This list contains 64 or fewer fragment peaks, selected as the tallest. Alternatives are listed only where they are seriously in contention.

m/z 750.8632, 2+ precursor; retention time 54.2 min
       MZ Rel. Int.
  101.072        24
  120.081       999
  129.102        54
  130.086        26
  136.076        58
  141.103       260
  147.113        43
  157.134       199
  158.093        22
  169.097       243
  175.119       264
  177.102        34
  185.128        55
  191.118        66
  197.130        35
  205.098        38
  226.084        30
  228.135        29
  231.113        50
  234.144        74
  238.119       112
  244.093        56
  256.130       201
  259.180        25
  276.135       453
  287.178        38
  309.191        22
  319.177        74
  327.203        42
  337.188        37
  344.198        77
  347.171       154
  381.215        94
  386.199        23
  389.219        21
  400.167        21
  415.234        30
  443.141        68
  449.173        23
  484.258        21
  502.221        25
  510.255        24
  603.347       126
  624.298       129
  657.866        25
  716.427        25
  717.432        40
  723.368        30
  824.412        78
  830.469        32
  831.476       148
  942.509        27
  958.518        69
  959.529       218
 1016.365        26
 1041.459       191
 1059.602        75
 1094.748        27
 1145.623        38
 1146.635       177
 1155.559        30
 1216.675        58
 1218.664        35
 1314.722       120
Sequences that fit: {"AGFALGC[Carbamidomethyl]TVNEFSK": 0.99}
Mods: carbamidomethylation on C7 | Intensity explained: 41% | Observed mass: 1499.712 Da | Order not shown by the fragments: A1-F3, G6-C7
Interpreted peaks:
- 120.08: immonium F
- 276.14: b3
- 1041.46: y9
- 347.17: b4
- 624.30: y5
- 381.22: y3
- 824.41: y7
- 319.18: a4
- 234.14: y2
- 129.10: y1-H2O
- 147.11: y1
- 723.37: y6
- 130.09: y1-NH3
- 101.07: a2
- 510.26: y4
- 389.22: int(GFAL)

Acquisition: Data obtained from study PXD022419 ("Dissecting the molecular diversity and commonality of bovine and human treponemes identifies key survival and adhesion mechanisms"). Sample conditions: material: cell pellet. Protease for the digest: trypsin. What were the spectra measured on? Q Exactive.